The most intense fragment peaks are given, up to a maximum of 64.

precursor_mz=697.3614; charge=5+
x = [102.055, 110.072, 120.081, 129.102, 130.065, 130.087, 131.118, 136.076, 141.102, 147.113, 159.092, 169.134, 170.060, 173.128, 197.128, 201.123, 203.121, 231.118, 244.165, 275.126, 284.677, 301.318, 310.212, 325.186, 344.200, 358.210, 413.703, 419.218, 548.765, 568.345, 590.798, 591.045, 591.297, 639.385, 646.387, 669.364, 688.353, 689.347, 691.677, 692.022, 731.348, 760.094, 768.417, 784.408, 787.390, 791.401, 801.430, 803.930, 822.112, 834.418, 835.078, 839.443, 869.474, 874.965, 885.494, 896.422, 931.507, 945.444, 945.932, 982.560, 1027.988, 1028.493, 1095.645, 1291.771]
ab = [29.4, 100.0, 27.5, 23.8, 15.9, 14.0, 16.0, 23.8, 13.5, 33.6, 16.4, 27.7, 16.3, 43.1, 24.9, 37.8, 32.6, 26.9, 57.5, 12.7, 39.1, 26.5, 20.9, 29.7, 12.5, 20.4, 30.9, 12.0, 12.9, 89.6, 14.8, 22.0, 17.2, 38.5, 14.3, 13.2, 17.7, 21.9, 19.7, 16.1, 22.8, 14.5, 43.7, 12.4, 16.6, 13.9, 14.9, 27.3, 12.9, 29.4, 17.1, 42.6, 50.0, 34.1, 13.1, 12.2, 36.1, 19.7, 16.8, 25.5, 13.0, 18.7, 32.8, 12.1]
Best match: IWHHTFYNELRVAPEEHPMLLTEAPLNPK
Estimated confidence: 90%
Lower-ranked matches: none close
Modified residues: none; Monoisotopic mass: 3481.7605 Da; Error: +2.9 ppm; Explained intensity: 45%; Backbone bonds with an ion: 10 of 28; Protein match: Actin, cytoplasmic 1 (Actb, Q3UBP6); Order taken from the database: I1-A13, P14-M19, P25-L26
What each peak is:
m/z 110.072: imm H
m/z 568.345: y(5)
m/z 244.165: y(2)
m/z 869.474: y(8)
m/z 768.417: y(7)
m/z 284.677: y(5) 2+
m/z 639.385: y(6)
m/z 147.113: y(1)
m/z 1095.645: y(10)
m/z 325.186: int. PLN
m/z 102.055: imm E
m/z 834.418: b(13) 2+
m/z 120.081: imm F
m/z 982.560: y(9)
m/z 129.102: y(1)-H2O
m/z 136.076: imm Y
m/z 358.210: y(3)
m/z 159.092: imm W
m/z 130.087: y(1)-NH3
m/z 419.218: b(3)-H2O

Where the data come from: Sampled organism(s): Mus musculus. Sample details: strain: C57BL/10J; extract: SDS lysate, MED FASP LysC and trypsin digest. The proteins underwent trypsin digestion. Data were collected with HCD fragmentation on Q Exactive HF.